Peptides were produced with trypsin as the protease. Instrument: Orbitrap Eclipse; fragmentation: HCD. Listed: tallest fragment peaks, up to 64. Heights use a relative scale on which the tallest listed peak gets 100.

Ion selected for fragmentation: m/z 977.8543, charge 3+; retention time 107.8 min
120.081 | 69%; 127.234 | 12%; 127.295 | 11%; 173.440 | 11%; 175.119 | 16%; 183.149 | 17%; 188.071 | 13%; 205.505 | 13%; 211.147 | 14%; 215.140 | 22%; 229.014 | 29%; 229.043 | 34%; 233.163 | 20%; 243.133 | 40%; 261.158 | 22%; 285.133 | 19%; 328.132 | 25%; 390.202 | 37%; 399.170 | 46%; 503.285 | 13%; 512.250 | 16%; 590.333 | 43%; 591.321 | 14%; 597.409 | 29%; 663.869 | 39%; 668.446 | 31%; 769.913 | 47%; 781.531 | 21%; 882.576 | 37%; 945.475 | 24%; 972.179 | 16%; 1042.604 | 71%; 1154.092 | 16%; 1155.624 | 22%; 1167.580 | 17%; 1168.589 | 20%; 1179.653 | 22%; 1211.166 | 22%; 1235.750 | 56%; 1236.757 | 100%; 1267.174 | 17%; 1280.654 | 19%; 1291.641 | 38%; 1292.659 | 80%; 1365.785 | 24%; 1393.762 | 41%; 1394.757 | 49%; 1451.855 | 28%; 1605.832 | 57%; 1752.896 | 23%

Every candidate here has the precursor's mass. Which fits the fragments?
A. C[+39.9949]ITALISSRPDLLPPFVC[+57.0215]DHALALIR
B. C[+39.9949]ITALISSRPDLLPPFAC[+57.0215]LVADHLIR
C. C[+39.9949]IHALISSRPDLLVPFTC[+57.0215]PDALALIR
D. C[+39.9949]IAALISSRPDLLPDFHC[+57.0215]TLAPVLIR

Answer: D

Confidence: very likely
Labelled peaks:
y9 1042.604
imm(F) 120.081
b15 1605.832
y25++ 1394.757
y13++ 769.913
b4 399.170
y10++ 590.333
b13 1393.762
y11++ 663.869
y8 882.576
y6 668.446
y5 597.409
b3 328.132
b17++ 945.475
b16 1752.896
internal TL 215.140
y10 1179.653
y7 781.531
b11 iso1 1168.589
internal FH 285.133
b12 1280.654
b11 1167.580
b5 512.250
y1 175.119
parent-NH3+++ 972.179